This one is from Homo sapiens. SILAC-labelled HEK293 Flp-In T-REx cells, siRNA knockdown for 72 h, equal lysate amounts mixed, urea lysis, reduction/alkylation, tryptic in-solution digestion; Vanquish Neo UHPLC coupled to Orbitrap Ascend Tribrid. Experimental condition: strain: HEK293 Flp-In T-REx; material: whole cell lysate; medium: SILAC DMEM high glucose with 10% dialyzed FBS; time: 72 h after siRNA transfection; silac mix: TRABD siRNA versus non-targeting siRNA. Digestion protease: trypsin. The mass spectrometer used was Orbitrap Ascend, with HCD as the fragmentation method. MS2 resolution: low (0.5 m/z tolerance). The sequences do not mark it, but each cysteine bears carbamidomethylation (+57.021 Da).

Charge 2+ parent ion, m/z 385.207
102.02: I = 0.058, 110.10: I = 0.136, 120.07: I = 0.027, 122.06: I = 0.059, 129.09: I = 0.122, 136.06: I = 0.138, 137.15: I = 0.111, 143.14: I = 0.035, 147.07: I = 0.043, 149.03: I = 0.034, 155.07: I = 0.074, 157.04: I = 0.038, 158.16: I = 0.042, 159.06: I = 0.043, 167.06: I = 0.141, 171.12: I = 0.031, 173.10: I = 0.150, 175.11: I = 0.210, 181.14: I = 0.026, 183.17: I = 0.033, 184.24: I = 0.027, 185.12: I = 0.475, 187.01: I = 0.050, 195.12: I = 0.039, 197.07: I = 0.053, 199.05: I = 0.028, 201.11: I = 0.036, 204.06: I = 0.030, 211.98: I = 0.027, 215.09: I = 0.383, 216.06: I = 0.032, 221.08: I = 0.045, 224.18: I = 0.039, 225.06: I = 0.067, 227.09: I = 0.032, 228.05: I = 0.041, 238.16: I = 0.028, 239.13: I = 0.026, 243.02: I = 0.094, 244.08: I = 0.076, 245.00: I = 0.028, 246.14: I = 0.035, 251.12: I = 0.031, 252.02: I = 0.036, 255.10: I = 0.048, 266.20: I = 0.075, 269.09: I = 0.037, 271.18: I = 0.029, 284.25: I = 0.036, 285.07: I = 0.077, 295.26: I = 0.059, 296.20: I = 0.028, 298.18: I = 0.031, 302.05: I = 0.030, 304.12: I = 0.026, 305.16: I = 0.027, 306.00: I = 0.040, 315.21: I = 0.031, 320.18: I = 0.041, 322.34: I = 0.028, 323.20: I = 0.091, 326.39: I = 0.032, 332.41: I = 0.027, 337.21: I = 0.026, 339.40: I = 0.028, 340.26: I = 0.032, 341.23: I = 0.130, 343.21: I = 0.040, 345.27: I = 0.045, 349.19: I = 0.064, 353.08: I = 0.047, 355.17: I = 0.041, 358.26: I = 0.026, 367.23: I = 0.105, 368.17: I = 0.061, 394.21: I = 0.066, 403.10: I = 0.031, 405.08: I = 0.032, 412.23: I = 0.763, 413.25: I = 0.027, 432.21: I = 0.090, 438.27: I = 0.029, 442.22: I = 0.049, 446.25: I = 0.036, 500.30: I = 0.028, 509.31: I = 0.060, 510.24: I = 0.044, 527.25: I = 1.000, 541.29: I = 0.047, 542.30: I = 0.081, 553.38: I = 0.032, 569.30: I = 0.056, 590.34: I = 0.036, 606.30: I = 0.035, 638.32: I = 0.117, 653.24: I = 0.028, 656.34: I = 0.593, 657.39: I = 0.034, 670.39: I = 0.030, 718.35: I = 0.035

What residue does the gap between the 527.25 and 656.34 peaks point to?
Measured gap 129.09 versus residue mass 129.04: a match to glutamate (E).

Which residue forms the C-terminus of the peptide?
R (arginine).

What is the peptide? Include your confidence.
LEDAGVR(+10) - firm

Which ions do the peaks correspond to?
185.12 -> y1, 284.25 -> y2, 341.23 -> y3, 412.23 -> y4, 527.25 -> y5, 656.34 -> y6, 243.02 -> b2, 167.06 -> y1-H2O, 266.20 -> y2-H2O, 323.20 -> y3-H2O, 638.32 -> y6-H2O, 225.06 -> b2-H2O, 215.09 -> a2, 413.25 -> y4 iso1, 657.39 -> y6 iso1

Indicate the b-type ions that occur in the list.
b2.

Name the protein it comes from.
Ribonuclease inhibitor (RNH1, P13489), residues 353 to 359.

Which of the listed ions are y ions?
y1, y2, y3, y4, y5 and y6.

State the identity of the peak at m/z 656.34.
The identity of the m/z 656.34 peak is y6: the last 6 residues (EDAGVR), charge 1+.